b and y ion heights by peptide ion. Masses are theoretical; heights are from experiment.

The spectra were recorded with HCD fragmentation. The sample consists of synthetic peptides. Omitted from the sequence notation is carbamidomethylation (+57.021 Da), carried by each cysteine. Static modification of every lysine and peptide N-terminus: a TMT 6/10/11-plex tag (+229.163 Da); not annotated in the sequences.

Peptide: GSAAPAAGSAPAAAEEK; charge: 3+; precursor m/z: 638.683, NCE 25
376.276 170 y1
445.261 10 b3
472.766 999 y7++
505.318 210 y2
508.285 110 y8++
516.298 250 b4
634.361 290 y3
684.388 150 b6
699.875 10 y13++
705.398 310 y4
755.425 70 b7
776.435 160 y5
812.446 40 b8
847.472 50 y6
899.478 90 b9
944.525 709 y7
970.516 519 b10
1015.562 20 y8

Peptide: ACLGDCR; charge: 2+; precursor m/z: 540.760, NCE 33
175.119 60 y1
301.207 60 b1
335.150 999 y2
461.238 70 b2
507.198 10 y4
574.322 60 b3
620.282 20 y5
631.344 50 b4
746.370 689 b5
780.313 40 y6
906.401 30 b6

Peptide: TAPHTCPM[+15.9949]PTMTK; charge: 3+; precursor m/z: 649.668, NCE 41
304.686 300 y3++
318.687 569 b4++
331.218 220 b1
355.209 80 y4++
369.211 370 b5++
376.276 350 y1
402.255 999 b2
449.226 290 b6++
477.323 420 y2
497.753 140 b7++
499.308 280 b3
525.780 20 y7++
571.270 20 b8++
608.364 450 y3
636.367 320 b4
670.320 10 b10++
709.412 280 y4
737.414 110 b5
806.464 679 y5
897.445 60 b6
994.498 20 b7
1050.552 20 y7
1141.533 20 b8